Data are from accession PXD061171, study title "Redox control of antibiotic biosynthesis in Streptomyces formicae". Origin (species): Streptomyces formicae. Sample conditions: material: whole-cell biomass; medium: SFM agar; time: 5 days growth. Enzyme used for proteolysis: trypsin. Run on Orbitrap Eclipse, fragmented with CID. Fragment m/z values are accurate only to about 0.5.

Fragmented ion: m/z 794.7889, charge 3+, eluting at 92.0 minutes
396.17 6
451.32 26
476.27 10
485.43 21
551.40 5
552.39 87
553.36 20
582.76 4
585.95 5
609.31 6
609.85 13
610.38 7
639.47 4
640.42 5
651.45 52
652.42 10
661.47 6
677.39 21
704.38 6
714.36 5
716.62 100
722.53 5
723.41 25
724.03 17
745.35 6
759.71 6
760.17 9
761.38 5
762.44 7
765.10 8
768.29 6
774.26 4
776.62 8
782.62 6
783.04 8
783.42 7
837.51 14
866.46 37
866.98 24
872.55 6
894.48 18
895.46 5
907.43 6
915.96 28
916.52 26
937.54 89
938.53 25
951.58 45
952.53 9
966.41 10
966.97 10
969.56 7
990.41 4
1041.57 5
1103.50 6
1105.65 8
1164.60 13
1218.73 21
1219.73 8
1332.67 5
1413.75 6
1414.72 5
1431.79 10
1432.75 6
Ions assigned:
451.32,y1
552.39,y2
651.45,y3
722.53,y4
837.51,y5
951.58,y6
476.27,y6++
1164.60,y8
582.76,y8++
639.47,y9++
723.41,y11++
677.39,b4
937.54,b6
1105.65,b8
1218.73,b9
609.85,b9++
1332.67,b10
1431.79,b11
716.62,b11++
866.46,b14++
915.96,b15++
966.97,b16++
704.38,y4-H2O
762.44,a5
652.42,y3 13C
938.53,b6 13C
952.53,y6 13C
1219.73,b9 13C
1432.75,b11 13C
ID: [TMTpro]-DGSLLFPAINVNDAVTK[TMTpro]
Probability: 0.99
Molecular formula: C95[13C]14H178N22[15N]4O32
Calculated monoisotopic mass: 2381.3452 Da
Precursor mass error: -0.1 ppm
Explained intensity: 70%
Bond coverage: 11 of 16
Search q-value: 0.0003
Source protein: Adenosylhomocysteinase (ahcY, A0A291Q9P7)
Residues: 221-237
Organism: Streptomyces formicae
Precursor neutral mass: 2381.345 Da